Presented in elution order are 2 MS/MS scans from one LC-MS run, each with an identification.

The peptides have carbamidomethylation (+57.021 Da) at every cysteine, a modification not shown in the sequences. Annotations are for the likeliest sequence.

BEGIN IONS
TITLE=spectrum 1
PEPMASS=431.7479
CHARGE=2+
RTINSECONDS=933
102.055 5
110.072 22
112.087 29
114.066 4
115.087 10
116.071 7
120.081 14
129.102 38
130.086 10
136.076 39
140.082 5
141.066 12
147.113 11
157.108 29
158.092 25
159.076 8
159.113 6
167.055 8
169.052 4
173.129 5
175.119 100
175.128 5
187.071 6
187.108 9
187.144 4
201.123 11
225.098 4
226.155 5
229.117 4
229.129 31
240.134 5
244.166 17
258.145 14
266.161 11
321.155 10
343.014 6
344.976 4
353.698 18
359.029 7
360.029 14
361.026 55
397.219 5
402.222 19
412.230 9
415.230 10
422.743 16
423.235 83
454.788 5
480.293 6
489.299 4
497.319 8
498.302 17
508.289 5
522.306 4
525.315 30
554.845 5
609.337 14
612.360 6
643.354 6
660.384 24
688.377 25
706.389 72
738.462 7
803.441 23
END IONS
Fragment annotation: 112.087 -> immonium R-NH3, 136.076 -> immonium Y, 141.066 -> internal SA-H2O, 157.108 -> y1-H2O, 158.092 -> y1-NH3, 159.076 -> internal SA, 175.119 -> y1, 321.155 -> y2-NH3, 353.698 -> y6++, 412.230 -> b4, 422.743 -> prec-H2O++, 423.235 -> prec-NH3++, 497.319 -> a5, 508.289 -> b5-NH3, 522.306 -> y4, 525.315 -> b5, 609.337 -> y5, 660.384 -> a6, 688.377 -> b6, 706.389 -> y6
Rank 1: RPSALYR
ID confidence: 95%
Chemical formula: C38H63N13O10; Precursor mass error: -1.0 ppm; Backbone bonds with an ion: 6 of 6; Observed mass: 861.481 Da

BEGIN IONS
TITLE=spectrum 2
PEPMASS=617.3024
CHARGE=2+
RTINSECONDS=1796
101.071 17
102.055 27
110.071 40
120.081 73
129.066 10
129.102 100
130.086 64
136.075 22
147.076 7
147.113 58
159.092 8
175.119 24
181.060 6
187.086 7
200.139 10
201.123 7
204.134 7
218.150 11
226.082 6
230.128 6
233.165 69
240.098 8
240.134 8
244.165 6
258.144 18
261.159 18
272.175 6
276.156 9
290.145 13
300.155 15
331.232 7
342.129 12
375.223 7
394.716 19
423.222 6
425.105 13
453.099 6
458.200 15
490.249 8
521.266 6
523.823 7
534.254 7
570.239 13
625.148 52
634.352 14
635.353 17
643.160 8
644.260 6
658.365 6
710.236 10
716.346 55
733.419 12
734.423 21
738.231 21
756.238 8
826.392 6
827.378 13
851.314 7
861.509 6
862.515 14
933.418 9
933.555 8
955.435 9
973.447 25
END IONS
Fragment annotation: 101.071 -> immonium Q, 102.055 -> immonium E, 120.081 -> immonium F, 129.102 -> y1-H2O, 130.086 -> y1-NH3, 147.113 -> y1, 233.165 -> a2, 261.159 -> b2, 342.129 -> internal PED, 375.223 -> y3, 490.249 -> y4, 570.239 -> internal PEDLD, 716.346 -> y6, 826.392 -> y7-H2O, 827.378 -> y7-NH3, 955.435 -> b8-NH3, 973.447 -> y8
Rank 1: FIEQPEDLDK
ID confidence: 85%
Chemical formula: C55H84N12O20; Precursor mass error: -1.8 ppm; Backbone bonds with an ion: 5 of 9; Observed mass: 1232.590 Da

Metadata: The digesting enzyme was trypsin. Measurements were performed with Q Exactive HF-X as the instrument.